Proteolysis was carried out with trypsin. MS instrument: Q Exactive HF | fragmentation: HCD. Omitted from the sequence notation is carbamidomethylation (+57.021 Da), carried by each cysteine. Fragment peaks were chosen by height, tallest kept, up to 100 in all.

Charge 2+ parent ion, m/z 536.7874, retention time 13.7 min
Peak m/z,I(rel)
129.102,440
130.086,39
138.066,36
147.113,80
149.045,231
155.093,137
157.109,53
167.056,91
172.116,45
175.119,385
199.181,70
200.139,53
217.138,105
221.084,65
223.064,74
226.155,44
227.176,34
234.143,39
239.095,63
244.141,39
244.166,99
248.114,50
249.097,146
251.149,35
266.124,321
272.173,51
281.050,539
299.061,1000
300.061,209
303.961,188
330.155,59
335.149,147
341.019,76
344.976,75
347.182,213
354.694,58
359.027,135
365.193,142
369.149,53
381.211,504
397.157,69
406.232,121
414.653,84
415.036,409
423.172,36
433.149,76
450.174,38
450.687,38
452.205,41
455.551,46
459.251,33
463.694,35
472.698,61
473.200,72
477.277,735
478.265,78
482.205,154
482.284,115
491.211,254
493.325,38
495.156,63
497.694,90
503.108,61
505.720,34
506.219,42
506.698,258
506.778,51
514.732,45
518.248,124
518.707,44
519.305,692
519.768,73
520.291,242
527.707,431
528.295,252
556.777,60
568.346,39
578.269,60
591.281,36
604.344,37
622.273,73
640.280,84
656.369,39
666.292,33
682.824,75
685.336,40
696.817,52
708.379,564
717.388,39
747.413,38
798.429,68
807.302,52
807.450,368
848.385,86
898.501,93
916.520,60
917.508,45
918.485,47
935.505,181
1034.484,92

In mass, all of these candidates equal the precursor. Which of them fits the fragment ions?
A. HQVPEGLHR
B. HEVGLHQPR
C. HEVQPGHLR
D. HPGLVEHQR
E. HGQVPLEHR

It's A: HQVPEGLHR.

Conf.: firm, 99%
Interpreted peaks:
mz,ion
175.12,y1
482.28,y4
708.38,y6
354.69,y6^2+
807.45,y7
935.51,y8
266.12,b2
365.19,b3
591.28,b5
157.11,y1-H2O
918.49,y8-NH3
459.25,y8-H2O^2+
248.11,b2-H2O
249.10,b2-NH3
347.18,b3-H2O